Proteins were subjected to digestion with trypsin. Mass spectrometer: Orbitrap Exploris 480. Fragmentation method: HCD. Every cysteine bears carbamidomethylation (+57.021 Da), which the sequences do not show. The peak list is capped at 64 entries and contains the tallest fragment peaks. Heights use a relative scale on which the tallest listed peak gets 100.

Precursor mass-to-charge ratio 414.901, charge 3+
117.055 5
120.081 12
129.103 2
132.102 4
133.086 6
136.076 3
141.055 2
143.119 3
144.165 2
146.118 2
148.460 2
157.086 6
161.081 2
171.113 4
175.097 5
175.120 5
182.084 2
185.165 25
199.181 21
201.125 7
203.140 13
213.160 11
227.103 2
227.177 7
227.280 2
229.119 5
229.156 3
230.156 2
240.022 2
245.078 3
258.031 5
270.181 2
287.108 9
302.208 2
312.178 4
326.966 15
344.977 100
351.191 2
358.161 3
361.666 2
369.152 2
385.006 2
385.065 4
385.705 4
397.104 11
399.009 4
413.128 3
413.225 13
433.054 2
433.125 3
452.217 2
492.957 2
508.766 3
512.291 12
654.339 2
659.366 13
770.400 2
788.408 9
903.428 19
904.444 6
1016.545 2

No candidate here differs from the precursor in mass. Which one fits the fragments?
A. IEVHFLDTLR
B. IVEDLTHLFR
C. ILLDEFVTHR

The answer is C, ILLDEFVTHR. Ion matches (b and y): 1 for A, 2 for B and 10 for C.

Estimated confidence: 99%
Fragment assignments:
175.120: y1
312.178: y2
413.225: y3
512.291: y4
659.366: y5
788.408: y6
903.428: y7
452.217: y7++
508.766: y8++
227.177: b2
770.400: y6-H2O
385.705: y6-H2O++
199.181: a2
358.161: internal LDE
120.081: F immonium